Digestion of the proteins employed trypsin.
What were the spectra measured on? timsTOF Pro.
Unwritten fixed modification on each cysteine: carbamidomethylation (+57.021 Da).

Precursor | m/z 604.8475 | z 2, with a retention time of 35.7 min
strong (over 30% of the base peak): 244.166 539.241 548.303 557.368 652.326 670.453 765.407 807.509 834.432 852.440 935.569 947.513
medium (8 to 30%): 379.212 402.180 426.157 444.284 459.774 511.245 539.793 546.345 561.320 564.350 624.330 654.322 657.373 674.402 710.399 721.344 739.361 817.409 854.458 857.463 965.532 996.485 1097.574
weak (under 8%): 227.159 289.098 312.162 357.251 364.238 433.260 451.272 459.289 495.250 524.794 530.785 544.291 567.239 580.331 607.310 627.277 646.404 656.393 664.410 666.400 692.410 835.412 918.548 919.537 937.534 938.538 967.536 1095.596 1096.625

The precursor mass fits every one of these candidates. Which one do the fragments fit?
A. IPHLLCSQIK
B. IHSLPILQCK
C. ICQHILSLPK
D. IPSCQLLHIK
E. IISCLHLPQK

C, that is, ICQHILSLPK.

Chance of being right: 99%
Ions assigned: y2 at 244.166, CQ internal at 289.098, y3 at 357.251, HIL internal at 364.238, QHI internal at 379.212, b3 at 402.180, CQH internal at 426.157, y4 at 444.284, y8-18(2+) at 459.289, y8-17(2+) at 459.774, a4 at 511.245, b4 at 539.241, y9-17(2+) at 539.793, y9(2+) at 548.303, y5 at 557.368, a5 at 624.330, b5 at 652.326, y6 at 670.453, b6 at 765.407, y7 at 807.509, b7-18 at 834.432, b7-17 at 835.412, b7 at 852.440, y8-17 at 918.548, y8 at 935.569, a8 at 937.534, a8 M+1 at 938.538, b8-18 at 947.513, b8 at 965.532, y9 at 1095.596